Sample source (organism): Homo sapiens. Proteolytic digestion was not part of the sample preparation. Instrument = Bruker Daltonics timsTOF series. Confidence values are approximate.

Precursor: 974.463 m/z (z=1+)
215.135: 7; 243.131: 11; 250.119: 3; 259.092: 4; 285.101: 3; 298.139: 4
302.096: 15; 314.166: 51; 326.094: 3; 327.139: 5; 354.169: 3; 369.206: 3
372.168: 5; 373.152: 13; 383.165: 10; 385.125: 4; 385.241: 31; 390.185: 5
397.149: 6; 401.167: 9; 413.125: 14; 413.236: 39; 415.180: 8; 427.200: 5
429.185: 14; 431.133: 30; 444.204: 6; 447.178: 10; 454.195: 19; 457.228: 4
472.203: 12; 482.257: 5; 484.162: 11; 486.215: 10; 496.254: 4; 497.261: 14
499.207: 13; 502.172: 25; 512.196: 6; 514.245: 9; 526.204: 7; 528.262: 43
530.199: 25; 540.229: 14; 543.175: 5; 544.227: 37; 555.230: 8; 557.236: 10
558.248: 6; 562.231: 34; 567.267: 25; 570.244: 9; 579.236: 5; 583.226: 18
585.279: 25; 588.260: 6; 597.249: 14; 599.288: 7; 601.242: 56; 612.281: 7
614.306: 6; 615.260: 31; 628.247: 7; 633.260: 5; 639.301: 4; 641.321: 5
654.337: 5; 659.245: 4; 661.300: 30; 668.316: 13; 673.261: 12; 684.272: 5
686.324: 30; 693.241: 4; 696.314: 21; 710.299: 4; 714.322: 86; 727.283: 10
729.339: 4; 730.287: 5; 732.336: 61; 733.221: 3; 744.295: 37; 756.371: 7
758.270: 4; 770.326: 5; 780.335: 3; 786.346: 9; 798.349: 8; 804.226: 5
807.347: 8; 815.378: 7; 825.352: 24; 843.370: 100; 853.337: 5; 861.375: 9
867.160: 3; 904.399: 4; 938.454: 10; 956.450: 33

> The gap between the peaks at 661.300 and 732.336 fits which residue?
Observed 71.036, residue mass 71.037, matched to alanine (A).

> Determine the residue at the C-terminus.
L/I, that is, leucine or isoleucine.

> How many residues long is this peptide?
9 residues.

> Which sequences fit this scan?
IEAVDGEEL [very strong, 99%]

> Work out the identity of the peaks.
390.185	y3
562.231	y5
661.300	y6
732.336	y7
861.375	y8
243.131	b2
314.166	b3
413.236	b4
528.262	b5
585.279	b6
714.322	b7
843.370	b8
372.168	y3-18
544.227	y5-18
567.267	b6-18
696.314	b7-18
825.352	b8-18
215.135	a2
385.241	a4
686.324	a7
815.378	a8
956.450	precursor-18
259.092	internal EE
302.096	internal DGE
401.167	internal VDGE
415.180	internal EAVD
431.133	internal DGEE

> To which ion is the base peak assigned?
m/z 843.370 represents b8, namely the first 8 residues (IEAVDGEE), charge 1+.

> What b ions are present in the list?
b2, b3, b4, b5, b6, b7 and b8.